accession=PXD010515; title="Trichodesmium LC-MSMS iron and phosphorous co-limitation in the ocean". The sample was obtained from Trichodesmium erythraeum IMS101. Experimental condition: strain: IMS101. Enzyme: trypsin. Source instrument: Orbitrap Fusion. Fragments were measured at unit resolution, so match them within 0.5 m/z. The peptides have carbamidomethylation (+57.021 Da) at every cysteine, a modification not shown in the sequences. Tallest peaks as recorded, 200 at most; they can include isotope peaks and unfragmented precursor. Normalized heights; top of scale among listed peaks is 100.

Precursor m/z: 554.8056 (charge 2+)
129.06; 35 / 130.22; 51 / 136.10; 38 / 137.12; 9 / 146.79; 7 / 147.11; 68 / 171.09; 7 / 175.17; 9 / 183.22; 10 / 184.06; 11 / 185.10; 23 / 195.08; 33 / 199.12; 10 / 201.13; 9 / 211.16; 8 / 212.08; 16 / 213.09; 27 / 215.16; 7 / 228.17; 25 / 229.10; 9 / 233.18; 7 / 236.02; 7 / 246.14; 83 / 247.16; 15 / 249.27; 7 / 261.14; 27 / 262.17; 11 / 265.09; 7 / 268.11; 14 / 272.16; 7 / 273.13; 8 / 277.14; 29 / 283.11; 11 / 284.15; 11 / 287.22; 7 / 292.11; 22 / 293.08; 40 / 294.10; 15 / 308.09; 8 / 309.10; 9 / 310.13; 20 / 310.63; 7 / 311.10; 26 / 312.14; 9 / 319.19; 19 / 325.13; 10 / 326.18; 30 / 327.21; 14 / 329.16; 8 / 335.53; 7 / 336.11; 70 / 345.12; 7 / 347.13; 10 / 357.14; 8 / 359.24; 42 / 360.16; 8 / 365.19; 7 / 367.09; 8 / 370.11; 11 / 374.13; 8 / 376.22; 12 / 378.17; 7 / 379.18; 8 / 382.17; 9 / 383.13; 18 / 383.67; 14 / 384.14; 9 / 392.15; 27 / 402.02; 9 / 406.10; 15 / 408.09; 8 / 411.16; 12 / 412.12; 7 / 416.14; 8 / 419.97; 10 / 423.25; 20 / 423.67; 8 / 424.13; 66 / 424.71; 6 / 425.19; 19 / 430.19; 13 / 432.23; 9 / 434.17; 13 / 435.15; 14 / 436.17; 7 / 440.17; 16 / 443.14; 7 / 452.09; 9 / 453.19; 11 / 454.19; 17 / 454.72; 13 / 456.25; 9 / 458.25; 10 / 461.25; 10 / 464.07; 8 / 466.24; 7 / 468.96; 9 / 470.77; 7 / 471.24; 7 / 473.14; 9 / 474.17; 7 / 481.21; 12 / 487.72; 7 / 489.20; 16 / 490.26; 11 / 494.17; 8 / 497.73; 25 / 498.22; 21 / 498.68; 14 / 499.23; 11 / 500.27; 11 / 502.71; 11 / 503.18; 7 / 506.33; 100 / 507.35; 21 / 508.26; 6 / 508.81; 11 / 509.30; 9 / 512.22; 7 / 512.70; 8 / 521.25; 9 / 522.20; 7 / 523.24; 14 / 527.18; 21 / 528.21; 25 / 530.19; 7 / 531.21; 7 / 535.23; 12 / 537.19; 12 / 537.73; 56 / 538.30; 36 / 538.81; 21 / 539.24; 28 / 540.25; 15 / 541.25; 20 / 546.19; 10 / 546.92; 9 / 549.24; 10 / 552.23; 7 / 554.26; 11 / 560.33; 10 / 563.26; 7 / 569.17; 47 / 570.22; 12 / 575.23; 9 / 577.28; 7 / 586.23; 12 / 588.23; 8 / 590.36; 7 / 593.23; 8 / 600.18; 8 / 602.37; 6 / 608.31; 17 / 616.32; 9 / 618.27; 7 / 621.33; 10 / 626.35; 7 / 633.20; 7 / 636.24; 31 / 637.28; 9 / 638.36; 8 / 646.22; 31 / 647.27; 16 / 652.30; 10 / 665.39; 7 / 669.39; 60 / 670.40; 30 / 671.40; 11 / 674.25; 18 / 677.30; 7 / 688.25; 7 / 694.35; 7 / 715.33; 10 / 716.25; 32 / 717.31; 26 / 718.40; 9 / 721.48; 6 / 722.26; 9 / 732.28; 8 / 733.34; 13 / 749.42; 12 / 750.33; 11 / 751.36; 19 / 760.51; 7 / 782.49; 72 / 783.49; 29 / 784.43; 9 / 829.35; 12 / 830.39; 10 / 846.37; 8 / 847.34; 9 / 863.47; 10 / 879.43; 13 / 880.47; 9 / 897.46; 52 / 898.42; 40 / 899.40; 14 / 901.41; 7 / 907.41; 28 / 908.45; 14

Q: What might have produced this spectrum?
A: NPDLYFIVK
Certainty: confident, 99%

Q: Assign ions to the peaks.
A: y1-H2O at 129.06, imm Y at 136.10, y1 at 147.11, a2 at 184.06, b2-NH3 at 195.08, b2 at 212.08, y2-H2O at 228.17, y2 at 246.14, b3-H2O at 309.10, b3-NH3 at 310.13, y3 at 359.24, y3+i at 360.16, b4 at 440.17, y4 at 506.33, y4+i at 507.35, b5-NH3 at 586.23, y5 at 669.39, y5+i at 670.40, b6-H2O at 732.28, b6-NH3 at 733.34, y6 at 782.49, y6+i at 783.49, b7-NH3 at 846.37, b7 at 863.47, y7 at 897.46